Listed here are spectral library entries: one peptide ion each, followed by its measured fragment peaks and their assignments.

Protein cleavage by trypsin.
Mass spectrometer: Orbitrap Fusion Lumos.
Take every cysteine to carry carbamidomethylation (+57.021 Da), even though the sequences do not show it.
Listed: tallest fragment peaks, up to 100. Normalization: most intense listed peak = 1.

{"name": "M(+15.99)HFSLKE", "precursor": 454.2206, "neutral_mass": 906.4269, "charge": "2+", "peak_list": [[102.055,0.044,"Imm-E"],[110.071,0.103,"Imm-H"],[110.773,0.017],[120.080,0.048,"Imm-F"],[126.106,0.019],[129.102,1.000],[129.113,0.050],[130.049,0.063,"y1-H2O"],[130.086,0.129],[136.075,0.061],[147.112,0.165],[148.060,0.178,"y1"],[166.060,0.026],[175.118,0.045],[176.083,0.038],[183.149,0.028],[185.776,0.023],[195.613,0.022],[204.077,0.062],[211.143,0.035],[221.103,0.198,"b2-CH4SO"],[242.186,0.045],[244.092,0.034],[247.145,0.032],[259.127,0.040,"y2-NH3"],[260.197,0.070],[276.154,0.118,"y2"],[278.114,0.041],[285.101,0.187,"b2"],[285.133,0.033],[341.218,0.039],[349.185,0.035],[357.176,0.064],[368.173,0.066,"b3-CH4SO"],[376.722,0.029],[380.704,0.051,"y6++"],[407.156,0.064],[413.708,0.081],[422.218,0.065,"precursor-CH4SO++"],[432.168,0.152,"b3"],[436.228,0.042],[437.193,0.031],[445.754,0.038],[476.277,0.054,"y4"],[501.192,0.087,"b4-H2O"],[518.226,0.036],[519.205,0.103,"b4"],[523.259,0.030],[550.280,0.029],[568.290,0.029,"b5-CH4SO"],[614.272,0.057,"b5-H2O"],[616.364,0.068],[623.340,0.111,"y5"],[632.288,0.041,"b5"],[648.335,0.032],[649.345,0.034],[778.392,0.063],[779.429,0.194]]}
Conf.: near certain, 99%

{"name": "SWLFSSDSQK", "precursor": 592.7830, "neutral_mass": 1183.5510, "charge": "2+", "peak_list": [[101.071,0.016,"Imm-Q"],[102.054,0.033],[110.071,0.049],[115.050,0.113],[120.081,0.063,"Imm-F"],[129.066,0.021],[129.102,0.064,"y1-H2O"],[130.065,0.058],[130.086,0.017,"y1-NH3"],[132.070,0.011],[132.081,0.156],[147.112,0.028,"y1"],[159.091,0.042,"Imm-W"],[173.128,0.035],[175.071,0.013,"internal SS"],[175.119,0.024],[178.189,0.031],[183.092,0.019],[183.112,0.031],[185.056,0.012],[187.086,0.284],[195.112,0.038],[197.128,0.030],[198.085,0.011,"internal SQ-H2O"],[211.108,0.022],[215.138,0.040],[216.097,0.022,"internal SQ"],[223.107,0.024],[223.155,0.015],[228.113,0.015],[229.096,0.025],[233.164,0.036,"internal LF-CO"],[235.082,0.027],[235.107,0.026,"internal FS"],[240.134,0.029],[245.078,0.015],[246.123,0.697,"a2"],[258.144,0.060,"y2-NH3"],[261.157,0.058,"internal LF"],[270.145,0.046],[272.175,0.034],[274.118,1.000,"b2"],[275.172,0.044,"y2"],[290.098,0.026,"internal SSD"],[298.139,0.035],[310.139,0.016],[326.135,0.016],[327.167,0.018],[350.109,0.014],[359.118,0.015],[362.203,0.169,"y3"],[387.202,0.076,"b3"],[407.128,0.014],[423.151,0.030],[437.165,0.020,"internal FSSD"],[454.180,0.013],[477.228,0.042,"y4"],[478.172,0.016],[487.177,0.021],[490.224,0.023],[508.236,0.026],[546.246,0.034,"y5-H2O"],[564.262,0.133,"y5"],[572.280,0.023],[574.255,0.014],[575.267,0.030],[616.251,0.013],[633.282,0.030,"y6-H2O"],[634.259,0.031],[651.292,0.420,"y6"],[651.411,0.023],[765.333,0.017],[780.349,0.038,"y7-H2O"],[781.339,0.034,"y7-NH3"],[798.362,0.724,"y7"],[893.426,0.059,"y8-H2O"],[911.445,0.810,"y8"],[983.525,0.017]]}
Conf.: near certain, 99%

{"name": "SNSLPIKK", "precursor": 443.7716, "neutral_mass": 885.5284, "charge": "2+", "peak_list": [[100.087,0.038],[102.080,0.027],[110.071,0.125],[114.201,0.033],[115.050,0.124],[120.081,0.037],[120.290,0.031],[120.935,0.041],[121.725,0.029],[129.102,0.569,"y1-H2O"],[130.086,0.118,"y1-NH3"],[147.113,0.202,"y1"],[147.124,0.041],[157.061,0.228],[167.045,0.079],[167.063,0.040],[173.128,0.106,"internal SL-CO"],[174.087,0.071,"a2"],[175.118,0.081],[183.149,0.161,"internal LP-CO"],[185.055,0.158,"b2-NH3"],[185.165,0.048],[201.122,0.048,"internal SL"],[202.082,0.495,"b2"],[211.144,0.196,"internal LP"],[222.098,0.049],[224.927,0.045],[226.640,0.050],[239.178,0.043],[242.185,0.051,"internal IK"],[244.093,0.053],[244.164,0.108],[254.076,0.061],[257.196,0.067,"y2-H2O"],[271.103,0.260,"b3-H2O"],[275.206,0.350,"y2"],[289.113,0.196,"b3"],[298.175,0.065,"internal SLP"],[339.239,0.276,"internal PIK"],[357.176,0.182],[388.291,0.073,"y3"],[391.741,0.062,"y7-NH3++"],[452.326,0.049],[485.342,1.000,"y4"],[485.415,0.059],[598.432,0.167,"y5"],[685.460,0.568,"y6"],[768.096,0.053],[810.471,0.084]]}
Conf.: near certain, 99%

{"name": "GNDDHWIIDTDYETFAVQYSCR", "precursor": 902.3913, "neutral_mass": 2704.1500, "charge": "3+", "peak_list": [[120.080,0.029,"Imm-F"],[136.075,0.066,"Imm-Y"],[175.118,0.055,"y1"],[213.087,0.012],[251.102,0.011],[257.161,0.012],[344.109,0.015],[384.259,0.014],[389.165,0.014],[422.182,0.025,"y3"],[457.192,0.019],[502.251,0.014],[514.373,0.040],[539.188,0.014,"b5"],[585.239,0.033,"y4"],[697.269,0.014,"a6"],[713.304,0.071,"y5"],[725.265,0.041,"b6"],[762.367,0.012],[812.372,0.044,"y6"],[813.387,0.024],[831.492,0.154],[838.341,0.053,"b7"],[857.470,1.000],[883.406,0.092,"y7"],[951.428,0.025,"b8"],[1030.481,0.018,"y8"],[1031.473,0.022],[1066.461,0.013,"b9"],[1131.520,0.018,"y9"],[1132.543,0.042],[1261.571,0.015],[1282.516,0.013,"b11"],[1283.537,0.016]]}
Conf.: near certain, 99%

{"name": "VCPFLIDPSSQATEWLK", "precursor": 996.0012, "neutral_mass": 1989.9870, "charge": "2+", "peak_list": [[110.071,0.028],[117.102,0.133],[120.080,0.039,"Imm-F"],[129.102,0.025,"y1-H2O"],[133.042,0.024,"Imm-C(cam)"],[143.117,0.042],[147.113,0.054,"y1"],[159.091,0.061,"Imm-W"],[178.191,0.033],[199.181,0.013,"internal LI-CO"],[217.133,0.377,"internal PF-CO"],[227.138,0.038],[227.175,0.017,"internal LI"],[232.111,0.061,"a2"],[233.165,0.027,"internal FL-CO"],[243.080,0.082],[245.128,0.539,"internal PF"],[255.134,0.046],[260.106,0.249,"b2"],[260.195,0.038,"y2"],[261.158,0.054,"internal FL"],[272.174,0.026],[300.173,0.015],[316.127,0.017,"internal EW"],[328.167,0.023],[330.218,0.032],[342.202,0.022,"internal LID"],[358.212,0.515,"internal PFL"],[360.150,0.026],[362.151,0.023],[380.176,0.014],[386.173,0.040],[400.182,0.048,"internal PSSQ"],[402.529,0.015],[405.158,0.180,"internal CPF"],[417.177,0.021,"internal TEW"],[443.302,0.052],[446.276,0.100,"y3"],[457.278,0.023],[471.220,0.054,"internal PSSQA"],[471.296,0.058,"internal PFLI"],[473.237,0.065,"y8-NH3++"],[476.233,0.039,"a4"],[490.247,0.037],[497.200,0.018],[504.229,0.037,"b4"],[515.216,0.029],[518.239,0.079,"internal CPFL"],[554.250,0.053],[557.302,0.020,"y4-H2O"],[570.368,0.016],[572.279,0.018],[573.794,0.022,"y10++"],[575.318,0.073,"y4"],[586.238,0.047],[586.327,0.171],[589.313,0.024,"a5"],[617.314,0.073,"b5"],[669.289,0.021],[676.367,0.071,"y5"],[683.294,0.070],[701.303,0.077],[730.380,0.020,"y6-NH3"],[747.400,0.088,"y6"],[798.327,0.073],[816.340,0.046],[817.360,0.016],[859.397,0.044],[869.379,0.022],[875.459,0.031,"y7"],[887.384,0.039],[888.408,0.017],[893.386,0.015],[911.429,0.016],[929.421,0.024],[962.484,0.067,"y8"],[985.434,0.016],[1000.466,0.041],[1001.482,0.021],[1002.392,0.019],[1003.428,0.023],[1050.513,0.021],[1099.622,0.166],[1110.547,0.019],[1115.498,0.051],[1128.585,0.023],[1129.572,0.047],[1146.576,1.000,"y10"],[1191.578,0.017],[1229.589,0.019],[1243.593,0.028,"y11-H2O"],[1244.584,0.031,"b11"],[1261.602,0.412,"y11"],[1286.623,0.016],[1374.686,0.211,"y12"],[1487.755,0.044,"y13"],[1488.770,0.056,"y13 13C"],[1634.836,0.023,"y14"],[1731.893,0.025,"y15"],[1732.871,0.035]]}
Conf.: near certain, 99%

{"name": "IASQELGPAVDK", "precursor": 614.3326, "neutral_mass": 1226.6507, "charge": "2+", "peak_list": [[101.071,0.051,"Imm-Q"],[102.055,0.054,"Imm-E"],[105.066,0.085],[110.071,0.121],[120.081,0.041],[129.102,0.055,"y1-H2O"],[130.086,0.039,"y1-NH3"],[136.075,0.134],[141.102,0.050,"internal PA-CO"],[147.113,0.091,"y1"],[157.133,0.432,"a2"],[159.076,0.038,"internal AS"],[159.092,0.041],[169.097,0.020,"internal PA"],[175.118,0.027],[181.060,0.075],[185.055,0.019],[185.128,0.459,"b2"],[198.087,0.029,"internal SQ-H2O"],[199.071,0.045],[215.139,0.021],[216.097,0.284,"internal SQ"],[226.081,0.070],[226.118,0.061,"internal GPA"],[244.093,0.034],[244.129,0.024,"y2-H2O"],[258.108,0.063,"internal QE"],[262.139,0.310,"y2"],[271.175,0.041],[272.162,0.046,"b3"],[275.125,0.050],[285.109,0.030],[288.202,0.032],[289.187,0.035],[297.190,0.072],[325.185,0.054,"internal GPAV"],[328.113,0.043],[338.172,0.032],[339.202,0.035,"internal LGPA"],[345.140,0.191,"internal SQE"],[354.164,0.033],[361.207,0.157,"y3"],[382.209,0.040,"b4-H2O"],[383.191,0.091,"b4-NH3"],[397.709,0.031],[410.275,0.038],[416.178,0.093,"internal ASQE"],[432.244,0.041,"y4"],[437.229,0.061],[438.271,0.051],[440.209,0.097],[450.232,0.051],[458.221,0.048,"internal SQEL"],[479.242,0.032],[484.237,0.023],[493.238,0.023],[493.717,0.029],[501.266,0.036],[511.242,0.059],[529.300,0.355,"y5"],[548.788,0.034,"y11-H2O++"],[549.299,0.021],[550.262,0.026],[553.297,0.047],[567.308,0.063],[574.288,0.020],[579.286,0.037],[586.318,1.000,"y6"],[605.329,0.022,"precursor-H2O++"],[657.326,0.027],[663.291,0.024],[675.335,0.026],[683.339,0.026],[691.310,0.019],[699.402,0.655,"y7"],[764.398,0.034],[792.337,0.019],[794.404,0.020],[800.338,0.039],[804.389,0.043],[810.434,0.147,"y8-H2O"],[822.393,0.042],[828.444,0.692,"y8"],[853.445,0.020],[929.385,0.026],[938.493,0.158,"y9-H2O"],[939.479,0.217,"y9-NH3"],[953.446,0.022],[956.498,0.136,"y9"],[979.474,0.052],[985.463,0.023],[986.427,0.021],[1008.500,0.044],[1025.520,0.098,"y10-H2O"],[1026.508,0.025,"y10-NH3"],[1043.534,0.695,"y10"],[1079.533,0.035],[1096.547,0.049],[1099.501,0.032],[1114.573,0.373,"y11"]]}
Conf.: near certain, 99%